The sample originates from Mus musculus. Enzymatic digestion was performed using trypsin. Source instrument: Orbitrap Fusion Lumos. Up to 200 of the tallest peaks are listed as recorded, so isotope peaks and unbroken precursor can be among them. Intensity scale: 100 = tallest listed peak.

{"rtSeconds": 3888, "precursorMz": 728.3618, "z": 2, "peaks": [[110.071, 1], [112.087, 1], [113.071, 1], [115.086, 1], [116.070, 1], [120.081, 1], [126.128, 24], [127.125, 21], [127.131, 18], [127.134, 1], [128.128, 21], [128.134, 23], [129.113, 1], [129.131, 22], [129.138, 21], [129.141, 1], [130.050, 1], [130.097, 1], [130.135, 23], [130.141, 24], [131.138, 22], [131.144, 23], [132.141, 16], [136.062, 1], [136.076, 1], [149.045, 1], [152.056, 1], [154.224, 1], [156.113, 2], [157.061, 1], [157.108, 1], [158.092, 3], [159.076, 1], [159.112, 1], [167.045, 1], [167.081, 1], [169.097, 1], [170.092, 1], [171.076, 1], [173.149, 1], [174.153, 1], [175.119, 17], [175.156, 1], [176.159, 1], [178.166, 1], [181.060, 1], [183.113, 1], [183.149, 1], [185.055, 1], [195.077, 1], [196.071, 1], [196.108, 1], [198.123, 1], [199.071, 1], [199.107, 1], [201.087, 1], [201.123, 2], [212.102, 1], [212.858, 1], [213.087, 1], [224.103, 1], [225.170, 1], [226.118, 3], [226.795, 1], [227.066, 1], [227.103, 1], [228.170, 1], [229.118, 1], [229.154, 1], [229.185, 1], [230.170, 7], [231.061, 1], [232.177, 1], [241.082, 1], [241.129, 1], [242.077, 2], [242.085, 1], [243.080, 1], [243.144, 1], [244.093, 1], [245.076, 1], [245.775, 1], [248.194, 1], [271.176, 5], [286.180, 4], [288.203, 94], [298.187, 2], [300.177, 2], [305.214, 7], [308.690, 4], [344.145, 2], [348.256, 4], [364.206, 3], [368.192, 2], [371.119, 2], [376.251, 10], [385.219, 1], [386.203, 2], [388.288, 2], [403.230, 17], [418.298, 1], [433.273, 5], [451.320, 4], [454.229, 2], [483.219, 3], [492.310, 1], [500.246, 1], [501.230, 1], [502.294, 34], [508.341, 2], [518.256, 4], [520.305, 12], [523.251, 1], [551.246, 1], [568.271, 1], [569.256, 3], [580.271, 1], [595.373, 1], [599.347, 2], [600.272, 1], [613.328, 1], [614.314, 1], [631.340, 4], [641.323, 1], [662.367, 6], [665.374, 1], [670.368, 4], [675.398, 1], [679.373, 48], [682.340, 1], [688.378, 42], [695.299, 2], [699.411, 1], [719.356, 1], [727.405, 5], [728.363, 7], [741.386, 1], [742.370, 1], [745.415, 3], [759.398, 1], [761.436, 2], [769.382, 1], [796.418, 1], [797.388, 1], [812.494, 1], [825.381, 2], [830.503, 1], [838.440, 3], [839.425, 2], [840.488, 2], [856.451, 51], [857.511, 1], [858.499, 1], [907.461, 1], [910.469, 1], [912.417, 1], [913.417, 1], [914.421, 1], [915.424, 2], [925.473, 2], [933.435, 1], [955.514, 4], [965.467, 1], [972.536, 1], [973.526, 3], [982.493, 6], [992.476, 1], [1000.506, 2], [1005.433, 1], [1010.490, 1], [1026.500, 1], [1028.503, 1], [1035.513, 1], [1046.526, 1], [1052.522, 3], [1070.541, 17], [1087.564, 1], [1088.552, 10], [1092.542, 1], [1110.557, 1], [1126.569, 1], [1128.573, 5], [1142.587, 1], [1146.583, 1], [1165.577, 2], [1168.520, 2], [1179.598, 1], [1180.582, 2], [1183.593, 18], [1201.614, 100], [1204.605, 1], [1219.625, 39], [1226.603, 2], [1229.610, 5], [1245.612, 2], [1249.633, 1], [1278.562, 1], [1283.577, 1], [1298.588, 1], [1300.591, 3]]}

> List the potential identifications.
[TMTpro]-AGS[Phospho]PQLDDIR (prob. 0.99)

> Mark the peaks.
ion	m/z
imm R-NH3	112.09
tag reporter	126.13
tag reporter	127.13
tag reporter	127.13
tag reporter	127.13
tag reporter	128.13
tag reporter	128.13
imm R	129.11
tag reporter	129.13
tag reporter	129.14
tag reporter	129.14
tag reporter	130.14
tag reporter	130.14
tag reporter	131.14
tag reporter	131.14
tag reporter	132.14
y1-H2O	157.11
y1-NH3	158.09
y1	175.12
internal PQ-CO	198.12
internal LD-CO	201.12
internal PQ	226.12
internal LD	229.12
internal DD	231.06
y2-NH3	271.18
y2	288.20
cleaved tag	305.21
internal LDD	344.15
a1	348.26
b1	376.25
y3-H2O	385.22
y3-NH3	386.20
y3	403.23
b2	433.27
internal PQLD	454.23
y4-H2O	500.25
y4-NH3	501.23
b3-H3PO4	502.29
y4	518.26
internal PQLDD	569.26
b4-H3PO4	599.35
b3	600.27
y5-H2O	613.33
y5-NH3	614.31
y5	631.34
precursor-H3PO4(2+)	679.37
internal PQLDDI	682.34
precursor-H2O(2+)	719.36
precursor(2+)	728.36
y6-H2O	741.39
y6-NH3	742.37
y6	759.40
a5	797.39
b5	825.38
y7-H2O	838.44
y7-NH3	839.43
b6-H3PO4	840.49
y7	856.45
y8-H3PO4	925.47
b7-H3PO4	955.51
y9-H3PO4	982.49
y8-H2O	1005.43
b8-H3PO4	1070.54
b8	1168.52

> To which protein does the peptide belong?
Translation initiation factor eIF2B subunit epsilon (Eif2b5, Q8CHW4), residues 538 to 547.

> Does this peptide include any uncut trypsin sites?
The peptide contains none.